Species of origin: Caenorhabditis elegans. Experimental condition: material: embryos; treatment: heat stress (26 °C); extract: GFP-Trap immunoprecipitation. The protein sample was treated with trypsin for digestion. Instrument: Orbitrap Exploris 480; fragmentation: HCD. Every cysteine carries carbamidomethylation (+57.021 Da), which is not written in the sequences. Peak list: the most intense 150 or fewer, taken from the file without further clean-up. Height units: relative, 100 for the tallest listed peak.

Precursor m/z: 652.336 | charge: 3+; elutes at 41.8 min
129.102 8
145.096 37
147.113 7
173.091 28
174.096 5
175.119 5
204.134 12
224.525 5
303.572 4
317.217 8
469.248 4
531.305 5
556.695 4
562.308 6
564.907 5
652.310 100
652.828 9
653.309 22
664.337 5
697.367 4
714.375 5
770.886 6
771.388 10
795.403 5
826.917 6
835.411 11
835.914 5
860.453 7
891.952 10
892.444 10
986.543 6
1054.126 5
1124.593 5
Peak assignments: y1 (147.113), y2 (204.134), y3 (317.217), y5 (531.305), y9 (986.543), y10²⁺ (562.308), y12²⁺ (664.337), y14²⁺ (770.886), y15²⁺ (835.411), y16²⁺ (891.952), b2 (173.091), y1-H2O (129.102), a2 (145.096), b2+i (174.096), y14²⁺+i (771.388), y15²⁺+i (835.914)
ID: TALENVGM[Oxidation]HNEVIDVLGK (99%)
Modifications: oxidation on M8; Chemical formula: C83H139N23O29S; Cleavages seen: 10 of 17; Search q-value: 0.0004; Protein's organism: Caenorhabditis elegans